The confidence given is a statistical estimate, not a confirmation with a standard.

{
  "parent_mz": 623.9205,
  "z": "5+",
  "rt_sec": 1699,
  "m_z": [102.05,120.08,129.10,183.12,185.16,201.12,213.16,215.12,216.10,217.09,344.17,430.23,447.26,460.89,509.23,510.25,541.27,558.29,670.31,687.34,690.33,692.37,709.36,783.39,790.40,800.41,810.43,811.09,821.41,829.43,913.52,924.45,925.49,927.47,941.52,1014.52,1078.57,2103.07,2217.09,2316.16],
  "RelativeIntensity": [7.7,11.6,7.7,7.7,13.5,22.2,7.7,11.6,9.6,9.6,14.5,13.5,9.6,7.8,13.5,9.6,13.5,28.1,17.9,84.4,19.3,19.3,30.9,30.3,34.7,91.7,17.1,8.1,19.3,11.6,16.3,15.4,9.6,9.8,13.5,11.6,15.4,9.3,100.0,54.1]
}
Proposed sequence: KTAEQELVDASERVGLLHSQNTSLM[Oxidation]NTK, probable
Modifications: oxidation on M25 | Calculated monoisotopic mass: 3114.5615 Da | Precursor error: +1.5 ppm | Bond coverage: 9 of 27 | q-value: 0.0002 | Observed mass: 3114.566 Da
Assigned peaks: [(509.23, "y4"), (709.36, "y6"), (924.45, "y8"), (2217.09, "y20"), (2316.16, "y21"), (810.43, "y22(3+)"), (430.23, "b4"), (558.29, "b5"), (687.34, "b6"), (344.17, "b6(2+)"), (800.41, "b7"), (1014.52, "b9"), (129.10, "y1-H2O"), (821.41, "y15-NH3(2+)"), (670.31, "b6-NH3"), (783.39, "b7-NH3"), (185.16, "int LV-CO"), (201.12, "int SL"), (213.16, "int LV"), (216.10, "int SQ")]

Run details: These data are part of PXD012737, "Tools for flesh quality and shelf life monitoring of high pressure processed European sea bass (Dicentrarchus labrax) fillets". Derived from Dicentrarchus labrax. Sample details: run type: pooled QC. Digested with trypsin. Note that the instrument was TripleTOF 5600.